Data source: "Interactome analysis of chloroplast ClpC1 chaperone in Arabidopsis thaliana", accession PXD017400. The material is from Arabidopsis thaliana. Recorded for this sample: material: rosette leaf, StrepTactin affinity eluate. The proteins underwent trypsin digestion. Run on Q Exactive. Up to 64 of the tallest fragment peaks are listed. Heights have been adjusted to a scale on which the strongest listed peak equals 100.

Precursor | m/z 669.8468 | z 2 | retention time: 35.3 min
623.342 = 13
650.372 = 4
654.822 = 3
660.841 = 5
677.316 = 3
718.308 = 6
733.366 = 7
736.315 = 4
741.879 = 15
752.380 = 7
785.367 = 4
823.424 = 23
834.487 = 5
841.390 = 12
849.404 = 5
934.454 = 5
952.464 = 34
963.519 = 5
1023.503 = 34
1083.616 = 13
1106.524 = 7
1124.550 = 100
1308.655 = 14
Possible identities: {"TLTAEAESFLKE": 0.99}
Modifications: none
Molecular formula: C59H95N13O22
Error: +5.7 ppm
Share of listed intensity explained: 69%
Backbone bonds with an ion: 6 of 11
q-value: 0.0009
Measured neutral mass: 1337.679 Da
Specificity: one end was not made by the enzyme
Residues the ladder does not order: T1-L2, S8-E12
Labelled peaks: y10 at 1124.55 | y9 at 1023.50 | y8 at 952.46 | y7 at 823.42 | y5 at 623.34 | y6 at 752.38 | y8-H2O at 934.45 | precursor-H2O 2+ at 660.84 | b8-H2O at 785.37